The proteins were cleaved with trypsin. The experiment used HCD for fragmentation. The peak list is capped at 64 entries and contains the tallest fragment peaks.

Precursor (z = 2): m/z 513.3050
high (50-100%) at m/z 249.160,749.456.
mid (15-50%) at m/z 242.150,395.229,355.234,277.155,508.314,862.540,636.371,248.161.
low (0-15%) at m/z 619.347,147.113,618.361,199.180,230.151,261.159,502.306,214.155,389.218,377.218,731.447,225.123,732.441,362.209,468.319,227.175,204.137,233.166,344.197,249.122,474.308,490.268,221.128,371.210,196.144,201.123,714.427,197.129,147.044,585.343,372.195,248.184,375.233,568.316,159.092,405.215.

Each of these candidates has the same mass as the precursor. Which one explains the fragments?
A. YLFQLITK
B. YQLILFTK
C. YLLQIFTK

Candidate C: YLLQIFTK.

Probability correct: 99%
Explained peaks: 147.113: y1 | 199.180: LL-CO internal | 214.155: LQ-CO internal | 221.128: FT-CO internal | 227.175: LL internal | 230.151: y2-H2O | 233.166: IF-CO internal | 242.150: LQ internal | 248.161: y2 | 249.122: FT internal | 249.160: a2 | 261.159: IF internal | 277.155: b2 | 344.197: IFT-H2O internal | 355.234: LLQ internal | 362.209: IFT internal | 375.233: y6^2 | 377.218: y3-H2O | 389.218: QIF internal | 395.229: y3 | 468.319: LLQI internal | 490.268: QIFT internal | 502.306: LQIF internal | 508.314: y4 | 618.361: y5-H2O | 619.347: y5-NH3 | 636.371: y5 | 731.447: y6-H2O | 749.456: y6 | 862.540: y7